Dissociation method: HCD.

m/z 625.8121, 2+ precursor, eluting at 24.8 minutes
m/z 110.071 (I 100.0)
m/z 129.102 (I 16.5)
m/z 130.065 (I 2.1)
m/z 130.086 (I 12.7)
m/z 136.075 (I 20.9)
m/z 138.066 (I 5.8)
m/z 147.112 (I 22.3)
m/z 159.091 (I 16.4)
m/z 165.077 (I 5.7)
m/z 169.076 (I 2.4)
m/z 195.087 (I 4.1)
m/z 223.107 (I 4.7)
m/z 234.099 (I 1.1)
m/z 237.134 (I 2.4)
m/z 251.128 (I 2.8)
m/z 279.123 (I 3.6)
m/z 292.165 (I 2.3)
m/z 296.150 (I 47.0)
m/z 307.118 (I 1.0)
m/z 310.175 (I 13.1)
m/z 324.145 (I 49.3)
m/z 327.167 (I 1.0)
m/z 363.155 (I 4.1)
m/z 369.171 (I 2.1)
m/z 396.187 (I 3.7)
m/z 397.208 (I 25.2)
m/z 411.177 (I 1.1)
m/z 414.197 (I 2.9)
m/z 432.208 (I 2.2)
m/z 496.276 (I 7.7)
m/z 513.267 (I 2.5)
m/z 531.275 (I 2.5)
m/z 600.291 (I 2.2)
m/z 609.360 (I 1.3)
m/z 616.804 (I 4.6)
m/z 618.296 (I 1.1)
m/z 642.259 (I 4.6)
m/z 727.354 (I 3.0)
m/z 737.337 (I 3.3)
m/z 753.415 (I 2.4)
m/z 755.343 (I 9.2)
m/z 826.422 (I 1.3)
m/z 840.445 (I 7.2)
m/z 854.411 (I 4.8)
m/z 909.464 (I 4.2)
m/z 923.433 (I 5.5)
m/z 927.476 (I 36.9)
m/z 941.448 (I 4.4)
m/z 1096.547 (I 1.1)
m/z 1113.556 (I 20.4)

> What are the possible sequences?
HWSSGSLVSYK - 99%

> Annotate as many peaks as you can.
147.112,y1
310.175,y2
397.208,y3
496.276,y4
609.360,y5
753.415,y7
840.445,y8
927.476,y9
1113.556,y10
324.145,b2
411.177,b3
642.259,b6
755.343,b7
854.411,b8
941.448,b9
129.102,y1-H2O
130.086,y1-NH3
292.165,y2-H2O
909.464,y9-H2O
737.337,b7-H2O
369.171,b7-H2O^2
923.433,b9-H2O
296.150,a2
727.354,a7
826.422,a8
616.804,precursor-H2O^2
110.071,imm(H)
136.075,imm(Y)
159.091,imm(W)

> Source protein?
Lithostathine-1-alpha (REG1A, P05451), residues 112 to 122 (not unique: other genes encoding it, 1).

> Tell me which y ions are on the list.
y1, y2, y3, y4, y5, y7, y8, y9 and y10.